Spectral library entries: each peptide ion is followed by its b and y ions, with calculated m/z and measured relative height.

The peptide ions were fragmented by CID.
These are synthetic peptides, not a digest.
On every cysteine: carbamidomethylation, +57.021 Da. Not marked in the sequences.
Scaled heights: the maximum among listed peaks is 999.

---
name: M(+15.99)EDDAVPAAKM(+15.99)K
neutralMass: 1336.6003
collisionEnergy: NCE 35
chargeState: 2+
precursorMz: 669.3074
mz_array: [277.085, 294.148, 331.189, 392.112, 416.241, 422.243, 493.280, 507.139, 531.268, 564.317, 578.176, 595.790, 596.255, 661.370, 677.245, 760.439, 774.297, 831.476, 845.335, 916.372, 946.503, 1044.467, 1061.530, 1190.572, 1191.502]
intensity_array: [45, 31, 2, 86, 8, 49, 38, 129, 64, 25, 146, 54, 54, 999, 74, 104, 6, 122, 15, 39, 81, 20, 65, 3, 31]
assignment: ["b2", "y2", "y6^2", "b3", "y8^2", "y3", "y4", "b4", "y10^2", "y5", "b5", "y11^2", "b11^2", "y6", "b6", "y7", "b7", "y8", "b8", "b9", "y9", "b10", "y10", "y11", "b11"]

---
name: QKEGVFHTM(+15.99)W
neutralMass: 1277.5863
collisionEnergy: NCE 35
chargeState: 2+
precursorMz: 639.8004
mz_array: [205.097, 257.161, 345.184, 352.133, 369.157, 386.203, 413.714, 443.225, 447.202, 453.180, 464.238, 511.724, 537.755, 542.293, 590.239, 689.362, 737.308, 826.421, 836.376, 893.397, 927.468, 1022.440, 1074.504, 1150.535]
intensity_array: [136, 33, 13, 105, 93, 68, 48, 35, 51, 180, 29, 56, 999, 106, 644, 44, 455, 81, 73, 233, 41, 332, 146, 6]
assignment: ["y1", "b2", "b6^2", "y2", "y5^2", "b3", "b7^2", "b4", "y7^2", "y3", "b8^2", "y8^2", "b9^2", "b5", "y4", "b6", "y5", "b7", "y6", "y7", "b8", "y8", "b9", "y9"]

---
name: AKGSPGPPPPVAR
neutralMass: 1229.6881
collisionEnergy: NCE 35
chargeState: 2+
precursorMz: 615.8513
mz_array: [175.119, 200.139, 246.156, 257.161, 298.164, 318.695, 344.193, 345.224, 346.690, 367.221, 395.732, 441.246, 442.277, 443.743, 444.259, 487.775, 493.277, 498.267, 516.285, 528.795, 539.330, 580.333, 595.320, 636.383, 692.373, 733.436, 789.425, 790.457, 886.478, 887.510, 974.542, 985.547, 1031.563, 1056.584, 1159.658]
intensity_array: [3, 22, 7, 8, 3, 22, 131, 20, 1, 168, 13, 19, 31, 8, 157, 26, 6, 51, 31, 6, 81, 44, 20, 111, 13, 280, 9, 146, 4, 999, 50, 17, 231, 39, 1]
assignment: ["y1", "b2", "y2", "b3", "b7^2", "y6^2", "b4", "y3", "b8^2", "y7^2", "y8^2", "b5", "y4", "b10^2", "y9^2", "y10^2", "b11^2", "b6", "y11^2", "b12^2", "y5", "y12^2", "b7", "y6", "b8", "y7", "b9", "y8", "b10", "y9", "y10", "b11", "y11", "b12", "y12"]